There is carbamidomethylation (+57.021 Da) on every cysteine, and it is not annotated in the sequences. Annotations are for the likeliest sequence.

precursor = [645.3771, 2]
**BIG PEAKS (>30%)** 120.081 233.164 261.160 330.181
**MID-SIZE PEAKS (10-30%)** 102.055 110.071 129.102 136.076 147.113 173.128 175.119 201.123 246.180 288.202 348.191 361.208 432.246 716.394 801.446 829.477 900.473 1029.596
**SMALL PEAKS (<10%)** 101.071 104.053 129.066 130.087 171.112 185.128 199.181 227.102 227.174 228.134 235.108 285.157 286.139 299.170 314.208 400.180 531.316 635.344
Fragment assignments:
120.081 → immonium F
129.102 → y1-H2O
130.087 → y1-NH3
147.113 → y1
171.112 → VA internal
173.128 → SL-CO internal
185.128 → LA internal
199.181 → LL-CO internal
201.123 → SL internal
227.174 → LL internal
233.164 → a2
235.108 → FS internal
246.180 → y2
261.160 → b2
285.157 → ANV internal
286.139 → VAD internal
299.170 → LAN internal
314.208 → SLL internal
330.181 → b3-H2O
348.191 → b3
361.208 → y3
400.180 → NVAD internal
432.246 → y4
531.316 → y5
716.394 → y7
829.477 → y8
1029.596 → y10
Proposed peptide: IFSLLANVADVK, 50% / LFSLLANVADVK, 50%

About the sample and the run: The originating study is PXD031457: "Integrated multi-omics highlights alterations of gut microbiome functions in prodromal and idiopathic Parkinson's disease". Experimental condition: organism: human gut metagenome; material: feces. The peptides result from digestion with trypsin. Tandem mass spectra were obtained on Q Exactive HF.